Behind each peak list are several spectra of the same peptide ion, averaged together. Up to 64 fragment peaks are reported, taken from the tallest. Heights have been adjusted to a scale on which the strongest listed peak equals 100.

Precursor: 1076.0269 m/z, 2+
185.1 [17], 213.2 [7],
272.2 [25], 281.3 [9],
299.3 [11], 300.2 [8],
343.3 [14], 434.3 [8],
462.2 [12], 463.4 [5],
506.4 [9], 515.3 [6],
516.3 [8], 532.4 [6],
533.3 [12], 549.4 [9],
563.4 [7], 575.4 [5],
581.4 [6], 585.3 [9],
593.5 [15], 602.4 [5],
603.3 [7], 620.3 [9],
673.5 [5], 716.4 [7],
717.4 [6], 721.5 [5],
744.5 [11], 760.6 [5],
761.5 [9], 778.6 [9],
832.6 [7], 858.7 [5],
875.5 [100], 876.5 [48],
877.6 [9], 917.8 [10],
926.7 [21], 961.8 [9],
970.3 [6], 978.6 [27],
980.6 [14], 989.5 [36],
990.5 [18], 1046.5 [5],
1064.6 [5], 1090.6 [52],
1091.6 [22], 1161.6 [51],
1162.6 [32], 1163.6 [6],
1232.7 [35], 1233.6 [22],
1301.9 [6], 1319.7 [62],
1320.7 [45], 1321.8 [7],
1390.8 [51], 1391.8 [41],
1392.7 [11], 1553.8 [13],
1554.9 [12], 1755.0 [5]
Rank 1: LVSPSNYASAATNPGQSYAPR
Match probability: 0.99
Elemental formula: C93H143N27O32
Matched intensity: 71%
Cleavages seen: 16 of 20
Order not shown by the fragments: L1-V2, S5-N6, A19-R21
Marked peaks: 185.1 is a2, 213.2 is b2, 272.2 is y2 or a3, 343.3 is y3, 506.4 is y4, 575.4 is y5-H2O, 581.4 is b6-NH3, 593.5 is y5, 721.5 is y6, 744.5 is b7-NH3, 760.6 is y7-H2O, 761.5 is b7, 778.6 is y7, 832.6 is b8, 875.5 is y8, 876.5 is y8 iso1, 926.7 is y18(2+), 970.3 is y19(2+), 989.5 is y9, 1090.6 is y10, 1091.6 is y10 iso1, 1161.6 is y11, 1232.7 is y12, 1233.6 is y12 iso1, 1319.7 is y13, 1320.7 is y13 iso1, 1390.8 is y14, 1391.8 is y14 iso1, 1553.8 is y15, 1554.9 is y15 iso1, 1755.0 is y17

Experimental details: The sample was taken from Zea mays. Fragmentation: HCD. Fragments were measured at unit resolution, so match them within 0.5 m/z.